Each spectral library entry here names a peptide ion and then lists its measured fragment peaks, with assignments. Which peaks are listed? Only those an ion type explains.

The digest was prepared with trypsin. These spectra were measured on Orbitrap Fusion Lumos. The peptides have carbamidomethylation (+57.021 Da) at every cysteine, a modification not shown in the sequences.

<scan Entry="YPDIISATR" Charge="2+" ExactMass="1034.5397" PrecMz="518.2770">
<masses>136.076 175.119 185.092 213.087 233.129 326.172 376.150 434.236 547.321 660.404 775.430 872.483</masses>
<heights>356 72 66 352 101 203 170 464 677 523 999 939</heights>
<assignment>"immonium Y" "y_1" "int PD-CO" "int PD" "a_2" "int PDI" "b_3" "y_4" "y_5" "y_6" "y_7" "y_8"</assignment>
</scan>
Probability correct: 99%

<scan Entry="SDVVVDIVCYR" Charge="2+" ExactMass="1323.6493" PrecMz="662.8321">
<masses>136.076 171.149 175.071 175.119 199.144 203.067 215.103 229.119 260.106 274.140 284.124 296.107 302.135 314.171 321.156 324.102 328.187 338.183 373.207 401.203 427.255 481.187 498.214 500.271 580.255 597.282 710.365 808.368 825.392 924.457 1023.534 1122.591</masses>
<heights>16 67 33 64 56 142 16 21 17 73 19 22 495 47 35 17 45 39 53 145 28 93 109 21 24 223 442 23 804 999 514 63</heights>
<assignment>"immonium Y" "int VV-CO" "a_2" "y_1" "int VV" "b_2" "int DV" "int DI" "int VC" "a_3" "b_3-H2O" "int CY-CO" "b_3" "int DVV" "y_2-NH3" "int CY" "int VDI" "y_2" "a_4" "b_4" "int VVDI" "y_3-NH3" "y_3" "b_5" "y_4-NH3" "y_4" "y_5" "y_6-NH3" "y_6" "y_7" "y_8" "y_9"</assignment>
</scan>
Probability correct: 99%